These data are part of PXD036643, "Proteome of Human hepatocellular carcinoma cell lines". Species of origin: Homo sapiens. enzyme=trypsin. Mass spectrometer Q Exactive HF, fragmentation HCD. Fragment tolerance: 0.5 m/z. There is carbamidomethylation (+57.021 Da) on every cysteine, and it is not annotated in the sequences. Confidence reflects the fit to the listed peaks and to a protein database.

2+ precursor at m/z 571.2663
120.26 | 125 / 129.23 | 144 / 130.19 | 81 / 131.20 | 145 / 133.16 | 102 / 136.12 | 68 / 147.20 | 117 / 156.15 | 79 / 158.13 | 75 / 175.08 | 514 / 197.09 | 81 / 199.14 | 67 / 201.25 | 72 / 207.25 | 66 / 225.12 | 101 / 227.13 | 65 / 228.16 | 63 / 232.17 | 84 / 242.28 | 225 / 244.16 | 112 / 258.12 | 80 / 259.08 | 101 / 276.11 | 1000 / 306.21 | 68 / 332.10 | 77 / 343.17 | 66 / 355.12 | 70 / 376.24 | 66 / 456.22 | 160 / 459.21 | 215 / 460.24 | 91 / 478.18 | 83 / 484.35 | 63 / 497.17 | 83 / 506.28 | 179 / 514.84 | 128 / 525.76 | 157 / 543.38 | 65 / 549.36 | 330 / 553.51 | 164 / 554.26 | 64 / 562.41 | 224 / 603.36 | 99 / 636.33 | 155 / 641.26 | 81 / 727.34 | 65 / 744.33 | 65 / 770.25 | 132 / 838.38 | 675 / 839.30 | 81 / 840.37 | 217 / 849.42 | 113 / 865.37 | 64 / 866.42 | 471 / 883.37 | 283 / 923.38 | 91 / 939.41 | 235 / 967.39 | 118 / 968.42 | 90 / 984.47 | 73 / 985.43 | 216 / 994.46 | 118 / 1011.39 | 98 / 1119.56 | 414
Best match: LQLEACETR, carrying a sodium ion in place of a proton (+21.982 Da) at an undetermined site (confidence 0.90)
Precursor neutral mass: 1140.518 Da
Assigned peaks:
158.13,y1-NH3
175.08,y1
225.12,b2-NH3
242.28,b2
258.12,y2-H2O
259.08,y2-NH3
276.11,y2
355.12,b3
506.28,b4
514.84,y8^2
549.36,a5
562.41,precursor-H2O^2
636.33,y5
770.25,y6-NH3
838.38,a7
849.42,b7-NH3
866.42,b7
883.37,y7-NH3
939.41,a8
967.39,b8
968.42,b8+i
1011.39,y8-NH3